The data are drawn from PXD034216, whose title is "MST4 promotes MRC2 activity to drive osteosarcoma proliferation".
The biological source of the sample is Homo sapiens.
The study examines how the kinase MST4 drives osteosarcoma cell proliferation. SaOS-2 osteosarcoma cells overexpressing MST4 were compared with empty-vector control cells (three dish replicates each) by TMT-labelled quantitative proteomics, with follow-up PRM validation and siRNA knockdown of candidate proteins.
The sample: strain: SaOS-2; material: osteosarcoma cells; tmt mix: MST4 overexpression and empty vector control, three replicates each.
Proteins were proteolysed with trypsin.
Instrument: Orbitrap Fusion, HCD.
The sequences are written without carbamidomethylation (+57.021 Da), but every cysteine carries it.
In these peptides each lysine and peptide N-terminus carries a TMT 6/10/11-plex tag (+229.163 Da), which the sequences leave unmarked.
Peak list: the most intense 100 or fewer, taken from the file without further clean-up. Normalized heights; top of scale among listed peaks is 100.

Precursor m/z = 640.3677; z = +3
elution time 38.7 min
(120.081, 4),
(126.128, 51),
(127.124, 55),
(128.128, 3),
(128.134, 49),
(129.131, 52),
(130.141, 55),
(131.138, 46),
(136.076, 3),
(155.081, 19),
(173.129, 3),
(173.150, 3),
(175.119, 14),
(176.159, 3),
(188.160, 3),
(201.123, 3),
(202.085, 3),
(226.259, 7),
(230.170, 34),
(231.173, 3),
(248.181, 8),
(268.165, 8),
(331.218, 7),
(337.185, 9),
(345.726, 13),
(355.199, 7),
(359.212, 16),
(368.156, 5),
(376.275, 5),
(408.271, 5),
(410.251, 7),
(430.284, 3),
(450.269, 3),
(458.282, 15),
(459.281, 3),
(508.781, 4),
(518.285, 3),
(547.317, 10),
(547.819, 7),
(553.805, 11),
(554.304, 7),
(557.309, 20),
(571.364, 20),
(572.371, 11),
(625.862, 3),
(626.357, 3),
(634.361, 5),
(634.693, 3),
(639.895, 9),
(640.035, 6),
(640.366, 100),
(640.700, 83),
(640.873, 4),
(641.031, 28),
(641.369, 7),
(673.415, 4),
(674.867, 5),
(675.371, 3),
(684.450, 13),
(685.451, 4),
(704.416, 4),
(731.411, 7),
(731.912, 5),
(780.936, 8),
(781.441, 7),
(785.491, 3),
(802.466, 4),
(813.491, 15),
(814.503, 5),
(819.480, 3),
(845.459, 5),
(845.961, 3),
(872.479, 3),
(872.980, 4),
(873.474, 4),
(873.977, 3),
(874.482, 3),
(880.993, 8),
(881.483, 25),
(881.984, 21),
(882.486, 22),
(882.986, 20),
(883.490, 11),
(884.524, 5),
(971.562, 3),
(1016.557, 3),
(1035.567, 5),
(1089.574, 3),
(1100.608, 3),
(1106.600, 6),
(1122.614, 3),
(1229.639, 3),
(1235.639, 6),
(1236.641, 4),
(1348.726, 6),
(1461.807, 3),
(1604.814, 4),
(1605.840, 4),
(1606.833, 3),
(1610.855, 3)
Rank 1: EVLLEASEETGKR
Conf.: 99%
Mods: only the fixed ones
Formula: C77[13C]8H145N19[15N]2O28
Calculated mass: 1918.0777 Da
Precursor error: +1.9 ppm
Intensity explained: 73%
From protein: Unconventional prefoldin RPB5 interactor 1 (URI1, O94763)
Species: Homo sapiens
Order not shown by the fragments: T10-K12
Fragment matches: 126.13 -> tag reporter | 127.12 -> tag reporter | 128.13 -> tag reporter | 128.13 -> tag reporter | 129.13 -> tag reporter | 130.14 -> tag reporter | 131.14 -> tag reporter | 175.12 -> y1 | 230.17 -> cleaved tag | 231.17 -> cleaved tag isotope | 331.22 -> a1 | 345.73 -> y4++ | 359.21 -> b1 | 410.25 -> y5++ | 430.28 -> a2 | 458.28 -> b2 | 459.28 -> b2 isotope | 518.29 -> y7++ | 553.81 -> y8++ | 554.30 -> y8++ isotope | 571.36 -> b3 | 572.37 -> b3 isotope | 634.36 -> p-H2O+++ | 634.69 -> p-H2O+++ isotope | 640.37 -> p+++ | 640.70 -> p+++ isotope | 641.03 -> p+++ 2nd isotope | 641.37 -> p+++ 3rd isotope | 673.42 -> y4-NH3 | 674.87 -> y10++ | 675.37 -> y10++ isotope | 684.45 -> b4 | 685.45 -> b4 isotope | 731.41 -> y11++ | 731.91 -> y11++ isotope | 780.94 -> y12++ | 781.44 -> y12++ isotope | 785.49 -> a5 | 802.47 -> y5-NH3 | 813.49 -> b5 | 819.48 -> y5 | 872.98 -> b12++ | 873.47 -> b12++ isotope | 873.98 -> b12++ 2nd isotope | 874.48 -> b12++ 3rd isotope | 884.52 -> b6 | 971.56 -> b7 | 1035.57 -> y7 | 1089.57 -> y8-NH3 | 1100.61 -> b8 | 1106.60 -> y8 | 1229.64 -> b9 | 1235.64 -> y9 | 1236.64 -> y9 isotope | 1348.73 -> y10 | 1461.81 -> y11